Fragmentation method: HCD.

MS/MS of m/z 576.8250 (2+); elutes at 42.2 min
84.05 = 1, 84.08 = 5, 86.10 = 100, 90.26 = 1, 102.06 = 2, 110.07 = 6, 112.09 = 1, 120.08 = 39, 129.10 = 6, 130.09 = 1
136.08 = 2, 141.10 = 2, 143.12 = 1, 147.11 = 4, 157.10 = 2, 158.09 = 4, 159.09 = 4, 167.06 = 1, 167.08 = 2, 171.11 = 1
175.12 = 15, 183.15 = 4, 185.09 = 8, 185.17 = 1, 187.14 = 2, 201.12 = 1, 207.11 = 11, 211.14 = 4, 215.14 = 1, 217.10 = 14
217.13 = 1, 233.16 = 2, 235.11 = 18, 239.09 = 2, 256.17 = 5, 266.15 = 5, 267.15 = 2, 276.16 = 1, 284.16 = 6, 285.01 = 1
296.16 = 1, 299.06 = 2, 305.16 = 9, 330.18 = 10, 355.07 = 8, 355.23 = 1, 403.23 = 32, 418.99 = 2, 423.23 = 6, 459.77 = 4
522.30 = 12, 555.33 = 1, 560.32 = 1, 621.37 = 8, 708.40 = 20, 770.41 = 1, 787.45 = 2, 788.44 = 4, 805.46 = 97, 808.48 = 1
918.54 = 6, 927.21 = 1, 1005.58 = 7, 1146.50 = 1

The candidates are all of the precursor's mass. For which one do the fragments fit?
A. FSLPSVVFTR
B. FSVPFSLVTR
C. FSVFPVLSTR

It is A, FSLPSVVFTR. For the b and y ions, the match counts are 12 for A, 6 for B and 6 for C.

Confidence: 99%
Ion assignments:
86.10	immonium L/I
112.09	immonium R-17
120.08	immonium F
157.10	internal-PS-28
158.09	y1-17
167.08	internal-PS-18
175.12	y1
183.15	internal-LP-28
185.09	internal-PS
201.12	internal-SL
207.11	a2
211.14	internal-LP
217.10	b2-18
235.11	b2
266.15	internal-PSV-18
276.16	y2
284.16	internal-PSV
330.18	b3-18
403.23	y7^2+
423.23	y3
459.77	y8^2+
522.30	y4
621.37	y5
708.40	y6
787.45	y7-18
805.46	y7
918.54	y8
1005.58	y9